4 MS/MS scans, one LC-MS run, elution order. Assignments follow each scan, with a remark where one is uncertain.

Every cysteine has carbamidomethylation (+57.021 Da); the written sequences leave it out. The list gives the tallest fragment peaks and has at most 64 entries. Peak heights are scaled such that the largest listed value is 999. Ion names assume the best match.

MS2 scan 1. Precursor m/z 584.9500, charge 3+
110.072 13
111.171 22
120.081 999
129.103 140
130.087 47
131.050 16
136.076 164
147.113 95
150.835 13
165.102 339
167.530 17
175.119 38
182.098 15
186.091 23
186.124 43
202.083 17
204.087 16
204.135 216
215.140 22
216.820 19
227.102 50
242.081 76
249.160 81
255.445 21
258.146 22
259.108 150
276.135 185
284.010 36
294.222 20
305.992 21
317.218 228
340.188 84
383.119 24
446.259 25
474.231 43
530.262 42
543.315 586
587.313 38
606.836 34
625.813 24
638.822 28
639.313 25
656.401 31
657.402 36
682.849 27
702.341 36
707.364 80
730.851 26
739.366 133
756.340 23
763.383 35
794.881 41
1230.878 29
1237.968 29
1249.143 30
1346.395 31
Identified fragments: 147.11 (y1) | 204.14 (y2) | 317.22 (y3) | 446.26 (y4) | 543.32 (y5) | 656.40 (y6) | 638.82 (y11(2+)) | 739.37 (y13(2+)) | 276.14 (b2) | 129.10 (y1-H2O) | 130.09 (y1-NH3) | 186.12 (y2-H2O) | 707.36 (y13-CH4SO(2+)) | 730.85 (y13-NH3(2+)) | 259.11 (b2-NH3) | 202.08 (internal NS) | 227.10 (internal PE) | 258.15 (internal EK) | 340.19 (internal IPE) | 120.08 (imm F)
Rank 1: FQNSSEM[Oxidation]EKIPEIGK - 90%
Neutral mass: 1751.828 Da; Residues the ladder does not order: F1-Q2, N3-S4, S5-K9

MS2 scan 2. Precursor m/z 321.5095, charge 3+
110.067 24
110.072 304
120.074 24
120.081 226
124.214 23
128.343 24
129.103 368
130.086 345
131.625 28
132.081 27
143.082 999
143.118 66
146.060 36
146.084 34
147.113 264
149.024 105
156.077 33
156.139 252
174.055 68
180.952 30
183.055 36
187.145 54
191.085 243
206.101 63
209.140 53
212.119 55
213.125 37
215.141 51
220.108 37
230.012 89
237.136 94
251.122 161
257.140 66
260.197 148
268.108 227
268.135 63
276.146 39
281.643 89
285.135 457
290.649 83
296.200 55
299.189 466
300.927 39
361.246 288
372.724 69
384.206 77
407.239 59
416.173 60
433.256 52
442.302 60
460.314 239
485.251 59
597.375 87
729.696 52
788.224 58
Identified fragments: 147.11 (y1) | 260.20 (y2) | 361.25 (y3) | 460.31 (y4) | 597.38 (y5) | 299.19 (y5(2+)) | 372.72 (y6(2+)) | 129.10 (y1-H2O) | 130.09 (y1-NH3) | 442.30 (y4-H2O) | 191.09 (a2) | 384.21 (internal FHV) | 416.17 (internal MFH) | 485.25 (internal FHVT) | 110.07 (imm H) | 120.08 (imm F)
Rank 1: SMFHVTLK - 99%
Neutral mass: 961.507 Da; Residues the ladder does not order: S1-M2

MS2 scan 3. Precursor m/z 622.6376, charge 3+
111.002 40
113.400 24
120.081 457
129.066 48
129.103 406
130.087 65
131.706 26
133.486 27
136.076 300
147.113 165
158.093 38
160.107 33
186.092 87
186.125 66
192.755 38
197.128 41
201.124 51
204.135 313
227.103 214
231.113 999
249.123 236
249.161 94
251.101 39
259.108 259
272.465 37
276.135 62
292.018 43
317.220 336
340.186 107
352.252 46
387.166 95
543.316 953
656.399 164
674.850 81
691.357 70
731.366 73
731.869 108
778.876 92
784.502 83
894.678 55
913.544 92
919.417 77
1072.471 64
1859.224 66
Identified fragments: 147.11 (y1) | 204.14 (y2) | 317.22 (y3) | 543.32 (y5) | 656.40 (y6) | 784.50 (y7) | 913.54 (y8) | 731.37 (y13(2+)) | 276.14 (b2) | 129.10 (y1-H2O) | 130.09 (y1-NH3) | 186.13 (y2-H2O) | 259.11 (b2-NH3) | 387.17 (b3-H2O) | 227.10 (internal PE) | 340.19 (internal IPE) | 120.08 (imm F) | 731.87 (y13(2+) 13C)
Rank 1: QFQ[Deamidated]NSSEMEKIPEIGK - 60%; alternatively QFQN[Deamidated]SSEMEKIPEIGK - 35%
Same sequence; the site is what is uncertain.
Neutral mass: 1864.891 Da

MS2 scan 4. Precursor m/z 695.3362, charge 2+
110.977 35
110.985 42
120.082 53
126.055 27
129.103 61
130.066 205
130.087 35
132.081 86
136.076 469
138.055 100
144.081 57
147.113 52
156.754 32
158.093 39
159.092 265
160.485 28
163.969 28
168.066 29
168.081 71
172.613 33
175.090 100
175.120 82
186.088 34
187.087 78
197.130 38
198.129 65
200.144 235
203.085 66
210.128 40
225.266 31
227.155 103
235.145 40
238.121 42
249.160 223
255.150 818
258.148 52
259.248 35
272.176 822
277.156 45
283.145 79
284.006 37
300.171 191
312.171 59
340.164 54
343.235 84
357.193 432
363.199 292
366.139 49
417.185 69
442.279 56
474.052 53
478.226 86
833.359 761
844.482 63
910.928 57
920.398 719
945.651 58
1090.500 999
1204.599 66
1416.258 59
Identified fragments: 175.12 (y1) | 363.20 (y3) | 478.23 (y4) | 833.36 (y7) | 417.19 (y7(2+)) | 920.40 (y8) | 1090.50 (y10) | 300.17 (b2) | 357.19 (b3) | 158.09 (y1-NH3) | 272.18 (a2) | 258.15 (internal GLS) | 159.09 (imm W)
Rank 1: WLGLSPEEDSTR - 99%
Neutral mass: 1388.658 Da; Residues the ladder does not order: W1-L2, P6-E8, S10-T11

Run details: The sample was taken from Homo sapiens. These are HCD spectra.